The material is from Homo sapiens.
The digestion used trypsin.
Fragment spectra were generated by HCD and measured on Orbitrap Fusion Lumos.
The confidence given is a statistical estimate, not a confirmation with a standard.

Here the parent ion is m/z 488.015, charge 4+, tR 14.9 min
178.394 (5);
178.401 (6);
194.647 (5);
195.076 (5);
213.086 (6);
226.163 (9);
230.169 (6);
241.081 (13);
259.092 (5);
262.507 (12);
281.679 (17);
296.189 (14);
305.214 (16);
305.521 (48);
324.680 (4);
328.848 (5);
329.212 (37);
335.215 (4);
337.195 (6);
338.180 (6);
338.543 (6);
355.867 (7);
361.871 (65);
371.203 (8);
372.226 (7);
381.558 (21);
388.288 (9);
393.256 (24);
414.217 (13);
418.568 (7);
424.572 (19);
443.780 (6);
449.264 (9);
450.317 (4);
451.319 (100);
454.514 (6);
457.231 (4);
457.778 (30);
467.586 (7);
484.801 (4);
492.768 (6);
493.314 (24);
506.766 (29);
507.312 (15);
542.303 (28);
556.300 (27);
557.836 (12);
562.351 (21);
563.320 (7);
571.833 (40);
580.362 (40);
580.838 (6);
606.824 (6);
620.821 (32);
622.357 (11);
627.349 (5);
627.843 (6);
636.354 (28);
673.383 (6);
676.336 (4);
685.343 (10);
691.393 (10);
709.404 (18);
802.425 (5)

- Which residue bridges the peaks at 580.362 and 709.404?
  A residue mass of 129.043, that of glutamate (E), matches the observed gap of 129.042.

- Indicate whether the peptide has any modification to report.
  Yes, it carries a TMTpro tag on the N-terminus, phosphorylation on S4 and a TMTpro tag on K10.

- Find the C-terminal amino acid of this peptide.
  That is lysine (K).

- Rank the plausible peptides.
  (+304.21)-RRVS(+79.97)EVEEEK(+304.21)
Confidence: firm, 99%
Not ruled out: none found

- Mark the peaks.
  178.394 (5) unknown;
178.401 (6) unknown;
194.647 (5) unknown;
195.076 (5) unknown;
213.086 (6) unknown;
226.163 (9) y1^2;
230.169 (6) unknown;
241.081 (13) internal EE-H2O;
259.092 (5) internal EE;
262.507 (12) unknown;
281.679 (17) y2-H2O^2;
296.189 (14) unknown;
305.214 (16) tag ion;
305.521 (48) unknown;
324.680 (4) unknown;
328.848 (5) unknown;
329.212 (37) unknown;
335.215 (4) unknown;
337.195 (6) unknown;
338.180 (6) b5^3;
338.543 (6) unknown;
355.867 (7) unknown;
361.871 (65) unknown;
371.203 (8) b6^3;
372.226 (7) unknown;
381.558 (21) unknown;
388.288 (9) unknown;
393.256 (24) b4-H3PO4^2;
414.217 (13) b7^3;
418.568 (7) unknown;
424.572 (19) unknown;
443.780 (6) unknown;
449.264 (9) unknown;
450.317 (4) unknown;
451.319 (100) y1;
454.514 (6) unknown;
457.231 (4) b8^3;
457.778 (30) b5-H3PO4^2;
467.586 (7) unknown;
484.801 (4) unknown;
492.768 (6) unknown;
493.314 (24) unknown;
506.766 (29) b5^2;
507.312 (15) b6-H3PO4^2;
542.303 (28) unknown;
556.300 (27) b6^2;
557.836 (12) unknown;
562.351 (21) y2-H2O;
563.320 (7) unknown;
571.833 (40) b7-H3PO4^2;
580.362 (40) y2;
580.838 (6) unknown;
606.824 (6) unknown;
620.821 (32) b7^2;
622.357 (11) unknown;
627.349 (5) unknown;
627.843 (6) unknown;
636.354 (28) b8-H3PO4^2;
673.383 (6) unknown;
676.336 (4) b8-H2O^2;
685.343 (10) b8^2;
691.393 (10) y3-H2O;
709.404 (18) y3;
802.425 (5) unknown